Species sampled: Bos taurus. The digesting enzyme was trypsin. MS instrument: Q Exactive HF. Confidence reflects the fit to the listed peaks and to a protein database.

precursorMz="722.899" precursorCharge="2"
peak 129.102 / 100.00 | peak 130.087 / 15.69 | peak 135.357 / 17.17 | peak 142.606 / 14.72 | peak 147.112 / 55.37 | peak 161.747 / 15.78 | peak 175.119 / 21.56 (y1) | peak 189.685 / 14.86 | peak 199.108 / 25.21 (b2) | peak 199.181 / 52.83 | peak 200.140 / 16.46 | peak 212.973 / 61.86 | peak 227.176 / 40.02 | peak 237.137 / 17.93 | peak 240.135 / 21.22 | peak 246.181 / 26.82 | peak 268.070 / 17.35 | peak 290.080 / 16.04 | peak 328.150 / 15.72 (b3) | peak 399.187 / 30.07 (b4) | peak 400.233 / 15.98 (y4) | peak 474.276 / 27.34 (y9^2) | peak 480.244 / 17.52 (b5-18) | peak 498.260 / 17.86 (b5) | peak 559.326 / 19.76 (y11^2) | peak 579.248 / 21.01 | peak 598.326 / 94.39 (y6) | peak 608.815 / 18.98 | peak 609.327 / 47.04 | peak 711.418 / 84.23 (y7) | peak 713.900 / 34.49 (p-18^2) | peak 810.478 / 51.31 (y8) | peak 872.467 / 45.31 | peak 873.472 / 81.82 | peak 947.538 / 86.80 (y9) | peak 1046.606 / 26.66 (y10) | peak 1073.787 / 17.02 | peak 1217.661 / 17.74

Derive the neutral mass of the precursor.
It comes to 1443.783 Da, via (m/z − 1.00728) × 2.

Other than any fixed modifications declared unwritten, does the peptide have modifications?
No reportable modification.

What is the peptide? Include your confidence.
* TPEAVHVLPTPAGR [firm]

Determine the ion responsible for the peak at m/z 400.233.
Identity of m/z 400.233: y4 - the last 4 residues (PAGR), charge 1+.

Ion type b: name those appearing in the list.
b2, b3, b4 and b5.